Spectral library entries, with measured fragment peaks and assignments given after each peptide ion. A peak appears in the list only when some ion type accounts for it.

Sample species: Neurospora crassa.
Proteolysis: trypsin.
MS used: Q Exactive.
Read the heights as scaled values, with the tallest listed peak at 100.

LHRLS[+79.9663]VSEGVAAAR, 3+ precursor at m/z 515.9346
102.056 (13) "imm(E)"
110.072 (29) "imm(H)"
112.088 (9) "imm(R-NH3)"
158.092 (14) "y1-NH3"
175.119 (51) "y1"
223.156 (9) "a2"
229.130 (17) "y2-NH3"
246.156 (13) "y2"
251.150 (20) "b2"
295.182 (32) "b5-H3PO4++"
300.167 (10) "y3-NH3"
317.194 (28) "y3"
344.716 (10) "b6-H3PO4++"
388.231 (100) "y4"
407.251 (12) "b3"
481.265 (9) "b9-H3PO4++"
487.300 (12) "y5"
544.321 (74) "y6"
589.357 (25) "b5-H3PO4"
599.337 (23) "y12-H3PO4++"
655.349 (8) "y7-H2O"
667.871 (15) "y13-H3PO4++"
673.360 (23) "y7"
688.423 (11) "b6-H3PO4"
760.395 (19) "y8"
961.523 (13) "b9-H3PO4"
Est. probability: 0.99